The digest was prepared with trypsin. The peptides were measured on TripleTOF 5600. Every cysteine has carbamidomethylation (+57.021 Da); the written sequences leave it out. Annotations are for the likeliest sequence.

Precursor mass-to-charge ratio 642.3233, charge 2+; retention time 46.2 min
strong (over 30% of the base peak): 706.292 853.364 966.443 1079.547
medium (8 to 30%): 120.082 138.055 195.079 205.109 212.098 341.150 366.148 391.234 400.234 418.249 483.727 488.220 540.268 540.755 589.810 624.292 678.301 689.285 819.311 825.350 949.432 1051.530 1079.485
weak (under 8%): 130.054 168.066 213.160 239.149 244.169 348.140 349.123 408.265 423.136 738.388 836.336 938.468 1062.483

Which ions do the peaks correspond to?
{"120.08": "Imm-F", "213.16": "internal LV", "341.15": "internal PNE", "348.14": "b3-H2O+", "349.12": "b3-NH3+", "366.15": "b3+", "483.73": "b8++", "540.27": "b9++", "589.81": "b10++", "678.30": "a6+", "706.29": "b6+", "836.34": "b7-NH3+", "853.36": "b7+", "949.43": "b8-NH3+", "966.44": "b8+", "1051.53": "a9+", "1079.55": "b9+"}

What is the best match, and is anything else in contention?
NNHPNEFLLVS
Confidence: 0.99

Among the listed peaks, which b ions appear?
b3, b6, b7, b8, b9 and b10.